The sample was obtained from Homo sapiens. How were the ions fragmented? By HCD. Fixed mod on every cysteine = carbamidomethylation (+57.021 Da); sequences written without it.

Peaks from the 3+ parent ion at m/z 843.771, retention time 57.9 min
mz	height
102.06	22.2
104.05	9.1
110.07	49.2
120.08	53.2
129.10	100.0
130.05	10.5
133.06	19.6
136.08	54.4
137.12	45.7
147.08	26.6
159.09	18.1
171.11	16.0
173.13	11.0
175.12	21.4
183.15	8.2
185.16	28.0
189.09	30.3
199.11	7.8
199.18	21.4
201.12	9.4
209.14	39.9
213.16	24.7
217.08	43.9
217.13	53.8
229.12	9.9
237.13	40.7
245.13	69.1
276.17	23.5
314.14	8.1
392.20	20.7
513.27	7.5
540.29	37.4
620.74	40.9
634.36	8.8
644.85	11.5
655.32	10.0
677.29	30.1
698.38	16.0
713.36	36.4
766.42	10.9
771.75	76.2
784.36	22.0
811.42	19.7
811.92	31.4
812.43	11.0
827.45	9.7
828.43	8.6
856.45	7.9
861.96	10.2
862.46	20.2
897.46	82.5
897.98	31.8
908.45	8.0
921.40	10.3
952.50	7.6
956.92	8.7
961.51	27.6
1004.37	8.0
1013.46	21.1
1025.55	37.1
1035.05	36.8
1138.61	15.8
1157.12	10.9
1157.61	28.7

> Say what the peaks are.
175.12 [y1 +R], 540.29 [y4 +FFA], 655.32 [y5 +D], 784.36 [y6 +E], 897.46 [y7 +L], 1025.55 [y8 +K], 513.27 [y8++], 1138.61 [y9 +L], 698.38 [y11++ +EK], 811.42 [y13++ +PE], 861.96 [y14++ +T], 961.51 [y16++ +KA], 1035.05 [y17++ +F], 1157.12 [y19++ +PF], 771.75 [y19+++], 217.08 [b2 +SE], 314.14 [b3 +P], 908.45 [b8], 952.50 [y16-H2O++], 189.09 [a2], 392.20 [internal PFF], 102.06 [imm. E], 120.08 [imm. F], 811.92 [y13++ isotope], 862.46 [y14++ isotope]

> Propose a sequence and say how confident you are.
SEPFFKATPEEKLKLEDFFAR 0.99